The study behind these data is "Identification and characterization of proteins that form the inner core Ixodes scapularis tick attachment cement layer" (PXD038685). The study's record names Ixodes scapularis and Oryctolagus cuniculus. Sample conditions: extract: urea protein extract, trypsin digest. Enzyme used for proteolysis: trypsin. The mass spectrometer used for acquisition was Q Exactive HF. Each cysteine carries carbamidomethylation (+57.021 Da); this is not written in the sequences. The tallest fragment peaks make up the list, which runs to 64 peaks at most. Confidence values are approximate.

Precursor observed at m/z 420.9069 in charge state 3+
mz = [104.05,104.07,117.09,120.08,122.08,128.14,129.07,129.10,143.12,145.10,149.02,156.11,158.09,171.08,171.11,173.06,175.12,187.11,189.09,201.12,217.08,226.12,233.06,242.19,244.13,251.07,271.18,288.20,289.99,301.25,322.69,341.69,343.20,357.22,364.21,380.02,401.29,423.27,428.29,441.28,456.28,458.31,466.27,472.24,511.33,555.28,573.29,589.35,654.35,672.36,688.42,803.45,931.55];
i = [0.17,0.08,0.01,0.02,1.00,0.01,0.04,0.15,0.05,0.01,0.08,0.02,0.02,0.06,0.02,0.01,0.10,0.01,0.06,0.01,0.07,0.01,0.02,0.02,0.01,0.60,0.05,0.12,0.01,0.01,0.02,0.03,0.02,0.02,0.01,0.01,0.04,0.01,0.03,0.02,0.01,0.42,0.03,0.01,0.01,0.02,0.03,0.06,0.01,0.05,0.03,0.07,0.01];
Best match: TDIKDVMGILR
Estimated probability: 99%
PTMs: none
Formula: C54H97N15O17S
Calculated monoisotopic mass: 1259.6908 Da
Mass error: +6.4 ppm
Species: Ixodes scapularis
Neutral mass: 1259.699 Da
Order not shown by the fragments: T1-D2
Fragment matches:
m/z 104.05: immonium M
m/z 158.09: y1-NH3
m/z 175.12: y1
m/z 189.09: a2
m/z 217.08: b2
m/z 271.18: y2-NH3
m/z 288.20: y2
m/z 343.20: internal-KDV
m/z 357.22: internal-DIK
m/z 401.29: y3
m/z 441.28: y4-NH3
m/z 456.28: internal-IKDV
m/z 458.31: y4
m/z 466.27: y8++
m/z 472.24: internal-DIKD
m/z 555.28: b5-H2O
m/z 573.29: b5
m/z 589.35: y5
m/z 654.35: b6-H2O
m/z 672.36: b6
m/z 688.42: y6
m/z 803.45: y7
m/z 931.55: y8